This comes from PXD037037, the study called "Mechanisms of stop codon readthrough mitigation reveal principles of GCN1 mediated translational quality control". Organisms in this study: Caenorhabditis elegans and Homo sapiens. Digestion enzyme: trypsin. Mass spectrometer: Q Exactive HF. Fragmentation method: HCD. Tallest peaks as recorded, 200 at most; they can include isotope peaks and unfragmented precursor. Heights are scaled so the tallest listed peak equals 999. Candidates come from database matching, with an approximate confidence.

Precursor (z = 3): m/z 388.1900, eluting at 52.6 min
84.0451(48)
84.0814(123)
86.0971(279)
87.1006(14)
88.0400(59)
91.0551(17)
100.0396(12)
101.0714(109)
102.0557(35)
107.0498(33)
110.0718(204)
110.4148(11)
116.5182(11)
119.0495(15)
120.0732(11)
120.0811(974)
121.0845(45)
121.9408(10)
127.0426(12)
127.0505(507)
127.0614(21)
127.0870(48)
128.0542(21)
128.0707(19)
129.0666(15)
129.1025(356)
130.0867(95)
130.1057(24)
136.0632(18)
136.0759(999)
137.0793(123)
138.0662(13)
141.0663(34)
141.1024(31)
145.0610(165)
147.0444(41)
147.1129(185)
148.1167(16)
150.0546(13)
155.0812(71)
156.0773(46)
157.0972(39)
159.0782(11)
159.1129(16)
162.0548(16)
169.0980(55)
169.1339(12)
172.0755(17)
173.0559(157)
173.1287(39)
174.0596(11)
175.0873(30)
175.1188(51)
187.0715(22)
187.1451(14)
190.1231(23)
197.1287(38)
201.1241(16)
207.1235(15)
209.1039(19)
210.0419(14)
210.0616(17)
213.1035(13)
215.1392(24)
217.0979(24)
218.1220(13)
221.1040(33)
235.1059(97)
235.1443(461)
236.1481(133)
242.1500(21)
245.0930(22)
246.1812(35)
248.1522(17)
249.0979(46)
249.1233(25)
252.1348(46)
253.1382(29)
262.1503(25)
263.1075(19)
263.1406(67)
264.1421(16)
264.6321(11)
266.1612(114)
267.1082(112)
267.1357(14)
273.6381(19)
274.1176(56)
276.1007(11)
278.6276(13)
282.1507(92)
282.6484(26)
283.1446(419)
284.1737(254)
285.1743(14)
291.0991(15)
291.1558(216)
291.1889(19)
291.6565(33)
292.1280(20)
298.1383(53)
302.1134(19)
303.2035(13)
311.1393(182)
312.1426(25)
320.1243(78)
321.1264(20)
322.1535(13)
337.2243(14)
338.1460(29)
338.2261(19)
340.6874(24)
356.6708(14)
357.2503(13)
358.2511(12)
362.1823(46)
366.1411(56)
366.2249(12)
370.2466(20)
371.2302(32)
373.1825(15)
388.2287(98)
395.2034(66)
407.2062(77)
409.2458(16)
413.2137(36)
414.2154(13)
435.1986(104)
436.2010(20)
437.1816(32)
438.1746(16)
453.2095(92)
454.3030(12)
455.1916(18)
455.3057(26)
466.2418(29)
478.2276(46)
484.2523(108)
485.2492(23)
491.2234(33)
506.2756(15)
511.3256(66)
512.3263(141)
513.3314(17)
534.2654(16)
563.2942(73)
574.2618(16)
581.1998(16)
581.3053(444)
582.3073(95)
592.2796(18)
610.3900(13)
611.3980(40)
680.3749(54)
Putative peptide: GDFYVPAEHK - 0.99
Mass error: +2.3 ppm; Explained intensity: 67%; Bond coverage: 8 of 9; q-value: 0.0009; Organism: Caenorhabditis elegans; Order not shown by the fragments: G1-D2
Annotation:
m/z 84.0451: immonium E-18
m/z 84.0814: immonium K-17
m/z 88.0400: immonium D
m/z 102.0557: immonium E
m/z 110.0718: immonium H
m/z 120.0811: immonium F
m/z 121.0845: immonium F 13C
m/z 129.1025: y1-18
m/z 130.0867: y1-17
m/z 130.1057: y1-18 13C
m/z 136.0759: immonium Y
m/z 137.0793: immonium Y 13C
m/z 141.1024: int. PA-28
m/z 145.0610: a2
m/z 147.1129: y1
m/z 148.1167: y1 13C
m/z 169.0980: int. PA
m/z 169.1339: int. VP-28
m/z 173.0559: b2
m/z 174.0596: b2 13C
m/z 197.1287: int. VP
m/z 235.1443: int. YV-28
m/z 236.1481: int. YV-28 13C
m/z 249.0979: int. EH-18
m/z 263.1406: int. YV
m/z 264.1421: int. YV 13C
m/z 266.1612: y2-18
m/z 267.1082: int. EH
m/z 282.1507: y5-18^2
m/z 283.1446: int. FY-28
m/z 284.1737: y2
m/z 285.1743: y2 13C
m/z 291.1558: y5^2
m/z 291.6565: y5^2 13C
m/z 292.1280: a3
m/z 298.1383: int. PAE
m/z 302.1134: b3-18
m/z 311.1393: int. FY
m/z 312.1426: int. FY 13C
m/z 320.1243: b3
m/z 321.1264: b3 13C
m/z 338.1460: int. AEH
m/z 340.6874: y6^2
m/z 395.2034: y3-18
m/z 413.2137: y3
m/z 414.2154: y3 13C
m/z 435.1986: int. PAEH
m/z 436.2010: int. PAEH 13C
m/z 466.2418: y4-18
m/z 484.2523: y4
m/z 563.2942: y5-18
m/z 581.3053: y5
m/z 582.3073: y5 13C
m/z 680.3749: y6